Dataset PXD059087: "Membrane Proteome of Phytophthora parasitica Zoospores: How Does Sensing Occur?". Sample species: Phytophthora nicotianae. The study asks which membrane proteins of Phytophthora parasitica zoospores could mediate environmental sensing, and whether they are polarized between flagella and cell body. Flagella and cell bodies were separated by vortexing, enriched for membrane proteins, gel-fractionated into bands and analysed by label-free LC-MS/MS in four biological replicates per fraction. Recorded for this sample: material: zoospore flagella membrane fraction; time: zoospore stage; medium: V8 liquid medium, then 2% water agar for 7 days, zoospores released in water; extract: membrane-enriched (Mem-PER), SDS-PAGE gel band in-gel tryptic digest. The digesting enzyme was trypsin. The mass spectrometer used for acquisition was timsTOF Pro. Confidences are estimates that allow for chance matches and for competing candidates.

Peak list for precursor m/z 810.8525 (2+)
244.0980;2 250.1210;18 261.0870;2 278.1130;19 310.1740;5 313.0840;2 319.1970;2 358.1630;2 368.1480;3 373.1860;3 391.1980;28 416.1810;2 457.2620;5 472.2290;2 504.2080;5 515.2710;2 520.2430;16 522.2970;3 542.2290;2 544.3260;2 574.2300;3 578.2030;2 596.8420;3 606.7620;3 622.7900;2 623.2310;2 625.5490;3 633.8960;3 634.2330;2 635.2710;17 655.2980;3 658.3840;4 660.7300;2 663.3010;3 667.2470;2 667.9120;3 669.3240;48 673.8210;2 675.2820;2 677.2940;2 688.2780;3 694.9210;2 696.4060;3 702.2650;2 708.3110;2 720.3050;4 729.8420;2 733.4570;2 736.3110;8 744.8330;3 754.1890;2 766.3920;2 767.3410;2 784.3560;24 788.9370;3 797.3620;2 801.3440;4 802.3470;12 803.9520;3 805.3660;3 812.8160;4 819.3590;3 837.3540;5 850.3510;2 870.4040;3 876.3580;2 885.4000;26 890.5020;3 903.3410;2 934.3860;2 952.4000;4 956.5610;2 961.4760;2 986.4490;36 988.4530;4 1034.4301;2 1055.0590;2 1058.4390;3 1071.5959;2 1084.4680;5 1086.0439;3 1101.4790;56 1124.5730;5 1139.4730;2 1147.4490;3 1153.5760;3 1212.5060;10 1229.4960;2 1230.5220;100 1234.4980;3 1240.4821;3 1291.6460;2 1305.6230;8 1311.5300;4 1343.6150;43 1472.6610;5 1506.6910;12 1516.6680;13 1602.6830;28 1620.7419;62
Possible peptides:
#1 NYIEDTTDPDFYK - very likely
PTMs: none
Molecular formula: C73H101N15O27
Monoisotopic mass: 1619.6991 Da
Mass error: -5.4 ppm
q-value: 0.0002
Neutral mass: 1619.690 Da
Residues whose order the peaks leave open: P9-F11, Y12-K13
Fragment assignments: 250.12 is a2; 261.09 is b2-NH3; 278.11 is b2; 310.17 is y2; 358.16 is int IED; 373.19 is b3-H2O; 391.20 is b3; 520.24 is b4; 542.23 is y9-H2O++; 606.76 is y10-H2O++; 635.27 is b5; 663.30 is y11-H2O++; 669.32 is y5; 736.31 is b6; 744.83 is y12-H2O++; 784.36 is y6; 802.35 is precursor-NH3++; 819.36 is b7-H2O; 837.35 is b7; 885.40 is y7; 934.39 is b8-H2O; 952.40 is b8; 986.45 is y8; 1084.47 is y9-NH3; 1101.48 is y9; 1147.45 is b10-NH3; 1212.51 is y10-H2O; 1230.52 is y10; 1311.53 is b11; 1343.62 is y11; 1506.69 is y12